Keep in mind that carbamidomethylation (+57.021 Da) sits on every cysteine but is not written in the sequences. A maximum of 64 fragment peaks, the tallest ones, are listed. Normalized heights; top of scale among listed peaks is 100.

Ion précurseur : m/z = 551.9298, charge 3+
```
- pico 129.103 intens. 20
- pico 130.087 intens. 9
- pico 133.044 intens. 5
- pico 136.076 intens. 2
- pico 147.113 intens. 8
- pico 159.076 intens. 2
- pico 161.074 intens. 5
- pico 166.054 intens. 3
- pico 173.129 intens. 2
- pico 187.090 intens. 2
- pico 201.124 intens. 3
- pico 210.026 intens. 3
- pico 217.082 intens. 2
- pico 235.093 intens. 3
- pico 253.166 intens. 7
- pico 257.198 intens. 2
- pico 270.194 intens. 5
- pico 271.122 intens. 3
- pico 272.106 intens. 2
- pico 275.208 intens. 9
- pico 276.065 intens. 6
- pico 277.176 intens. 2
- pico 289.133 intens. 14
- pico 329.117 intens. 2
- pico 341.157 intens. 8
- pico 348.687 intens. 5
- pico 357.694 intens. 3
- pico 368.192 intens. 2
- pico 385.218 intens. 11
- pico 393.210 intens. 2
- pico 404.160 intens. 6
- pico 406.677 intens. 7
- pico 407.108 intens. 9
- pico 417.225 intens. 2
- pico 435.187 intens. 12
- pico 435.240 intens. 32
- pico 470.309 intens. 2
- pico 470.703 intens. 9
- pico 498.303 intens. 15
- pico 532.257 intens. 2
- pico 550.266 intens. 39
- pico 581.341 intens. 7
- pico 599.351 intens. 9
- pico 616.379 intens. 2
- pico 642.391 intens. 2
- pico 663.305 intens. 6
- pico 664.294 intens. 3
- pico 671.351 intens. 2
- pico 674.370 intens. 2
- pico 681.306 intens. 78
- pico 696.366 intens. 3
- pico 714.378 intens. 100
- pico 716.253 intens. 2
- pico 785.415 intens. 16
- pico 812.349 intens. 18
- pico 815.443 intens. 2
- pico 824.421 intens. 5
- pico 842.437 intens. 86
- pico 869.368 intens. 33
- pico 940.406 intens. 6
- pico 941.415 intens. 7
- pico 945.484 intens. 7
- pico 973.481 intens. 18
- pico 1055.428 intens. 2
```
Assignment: LRDLTDAGMMDCKK
Probability correct: 99%
Mods: only the fixed ones; Bonds covered: 12 of 13; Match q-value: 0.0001; Taxon: Helicobacter pylori; Order not fixed by the main ion series: L1-R2
Fragment assignments: y(1)+ at 147.11; y(2)+ at 275.21; y(3)+ at 435.24; y(4)+ at 550.27; y(5)+ at 681.31; y(5)++ at 341.16; y(6)+ at 812.35; y(6)++ at 406.68; y(7)+ at 869.37; y(7)++ at 435.19; y(8)+ at 940.41; y(8)++ at 470.70; y(9)+ at 1055.43; b(2)+ at 270.19; b(3)+ at 385.22; b(4)+ at 498.30; b(5)+ at 599.35; b(6)+ at 714.38; b(6)++ at 357.69; b(7)+ at 785.42; b(7)++ at 393.21; b(8)+ at 842.44; b(9)+ at 973.48; y(1)-H2O+ at 129.10; y(1)-NH3+ at 130.09; y(2)-H2O+ at 257.20; y(3)-H2O+ at 417.23; y(4)-H2O+ at 532.26; b(2)-NH3+ at 253.17; b(3)-NH3+ at 368.19; b(5)-H2O+ at 581.34; b(6)-H2O+ at 696.37; b(6)-H2O++ at 348.69; b(8)-H2O+ at 824.42; a(4)+ at 470.31; a(9)+ at 945.48; internal TD at 217.08; internal DC at 276.07; internal CK at 289.13; internal DCK at 404.16; internal MDC at 407.11; imm C(cam) at 133.04; y(8)+ isotope at 941.42

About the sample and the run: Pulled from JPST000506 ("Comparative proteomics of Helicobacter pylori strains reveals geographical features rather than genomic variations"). Sample details: organism: Helicobacter pylori. For digestion, trypsin was used.